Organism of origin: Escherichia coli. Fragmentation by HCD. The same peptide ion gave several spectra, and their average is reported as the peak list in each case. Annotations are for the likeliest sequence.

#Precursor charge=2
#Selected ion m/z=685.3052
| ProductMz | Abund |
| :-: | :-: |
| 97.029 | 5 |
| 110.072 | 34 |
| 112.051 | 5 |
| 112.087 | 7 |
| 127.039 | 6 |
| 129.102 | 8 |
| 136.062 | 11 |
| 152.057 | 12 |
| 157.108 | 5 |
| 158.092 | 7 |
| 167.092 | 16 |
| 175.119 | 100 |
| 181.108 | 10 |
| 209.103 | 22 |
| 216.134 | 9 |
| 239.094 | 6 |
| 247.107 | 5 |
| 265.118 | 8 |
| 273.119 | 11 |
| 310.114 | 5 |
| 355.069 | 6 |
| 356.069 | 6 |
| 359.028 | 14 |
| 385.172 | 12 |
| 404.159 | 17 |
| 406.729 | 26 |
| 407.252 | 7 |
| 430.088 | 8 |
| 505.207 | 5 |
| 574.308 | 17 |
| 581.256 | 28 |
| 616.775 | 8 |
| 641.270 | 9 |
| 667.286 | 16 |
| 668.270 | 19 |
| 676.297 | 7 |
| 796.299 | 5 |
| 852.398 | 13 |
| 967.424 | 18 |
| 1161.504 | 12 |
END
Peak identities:
175.12: y1 +R
574.31: y4 +YVH
852.40: y6 +YD
967.42: y7 +D
1161.50: y8 +H[+57.0215]
581.26: y8^2
616.78: y9^2 +A
209.10: b2 +HA
796.30: b6
157.11: y1-H2O
158.09: y1-NH3
385.17: b3-H2O
181.11: a2
676.30: parent-H2O^2
310.11: H[+57.0215]D internal
110.07: imm H
112.09: imm R-NH3
Likeliest peptide: HAH[+57.0215]DYDYVHR
Assignment confidence: near certain
Mods: carbamidomethylation on H3
Elemental formula: C60H80N20O18
Theoretical neutral mass: 1368.5959 Da
Organism: Escherichia coli